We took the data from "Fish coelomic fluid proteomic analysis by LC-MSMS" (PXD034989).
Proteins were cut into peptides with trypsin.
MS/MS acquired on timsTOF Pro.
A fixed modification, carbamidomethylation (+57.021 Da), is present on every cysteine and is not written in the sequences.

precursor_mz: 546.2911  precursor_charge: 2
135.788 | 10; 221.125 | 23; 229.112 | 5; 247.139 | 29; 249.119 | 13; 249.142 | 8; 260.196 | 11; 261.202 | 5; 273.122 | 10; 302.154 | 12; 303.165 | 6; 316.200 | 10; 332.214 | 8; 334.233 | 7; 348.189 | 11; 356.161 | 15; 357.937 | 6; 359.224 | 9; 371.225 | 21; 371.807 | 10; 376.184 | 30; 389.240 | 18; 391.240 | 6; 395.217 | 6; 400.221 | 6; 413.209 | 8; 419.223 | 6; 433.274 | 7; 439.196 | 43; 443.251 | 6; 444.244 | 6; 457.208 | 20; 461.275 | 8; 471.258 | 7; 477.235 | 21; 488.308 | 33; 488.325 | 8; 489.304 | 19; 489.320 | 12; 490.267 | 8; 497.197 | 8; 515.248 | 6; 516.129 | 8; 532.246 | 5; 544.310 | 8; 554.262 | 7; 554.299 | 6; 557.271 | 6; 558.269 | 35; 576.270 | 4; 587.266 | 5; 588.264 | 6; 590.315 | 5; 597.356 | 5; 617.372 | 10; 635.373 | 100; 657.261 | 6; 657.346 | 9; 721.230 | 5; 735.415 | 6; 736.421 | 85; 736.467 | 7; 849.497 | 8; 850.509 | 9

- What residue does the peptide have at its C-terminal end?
  Lysine (K)

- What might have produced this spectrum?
  - [Gln->pyro-Glu]-QMLTFVEIK (very high)

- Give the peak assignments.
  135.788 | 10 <?>; 221.125 | 23 <?>; 229.112 | 5 <?>; 247.139 | 29 <?>; 249.119 | 13 <?>; 249.142 | 8 <?>; 260.196 | 11 <y2>; 261.202 | 5 <?>; 273.122 | 10 <?>; 302.154 | 12 <?>; 303.165 | 6 <?>; 316.200 | 10 <?>; 332.214 | 8 <?>; 334.233 | 7 <?>; 348.189 | 11 <int. TFV>; 356.161 | 15 <b3>; 357.937 | 6 <?>; 359.224 | 9 <?>; 371.225 | 21 <y3-H2O>; 371.807 | 10 <?>; 376.184 | 30 <int. FVE>; 389.240 | 18 <y3>; 391.240 | 6 <?>; 395.217 | 6 <?>; 400.221 | 6 <?>; 413.209 | 8 <?>; 419.223 | 6 <?>; 433.274 | 7 <?>; 439.196 | 43 <b4-H2O>; 443.251 | 6 <?>; 444.244 | 6 <?>; 457.208 | 20 <b4>; 461.275 | 8 <int. LTFV>; 471.258 | 7 <?>; 477.235 | 21 <int. TFVE>; 488.308 | 33 <y4>; 488.325 | 8 <?>; 489.304 | 19 <?>; 489.320 | 12 <?>; 490.267 | 8 <?>; 497.197 | 8 <?>; 515.248 | 6 <?>; 516.129 | 8 <?>; 532.246 | 5 <?>; 544.310 | 8 <?>; 554.262 | 7 <?>; 554.299 | 6 <?>; 557.271 | 6 <?>; 558.269 | 35 <?>; 576.270 | 4 <?>; 587.266 | 5 <?>; 588.264 | 6 <?>; 590.315 | 5 <?>; 597.356 | 5 <?>; 617.372 | 10 <y5-H2O>; 635.373 | 100 <y5>; 657.261 | 6 <?>; 657.346 | 9 <?>; 721.230 | 5 <?>; 735.415 | 6 <?>; 736.421 | 85 <y6>; 736.467 | 7 <?>; 849.497 | 8 <y7>; 850.509 | 9 <?>

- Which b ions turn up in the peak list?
  b3 and b4.

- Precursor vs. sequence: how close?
  The mass error is -5.1 ppm, as the calculated m/z is 546.2939.

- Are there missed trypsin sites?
  No site was missed.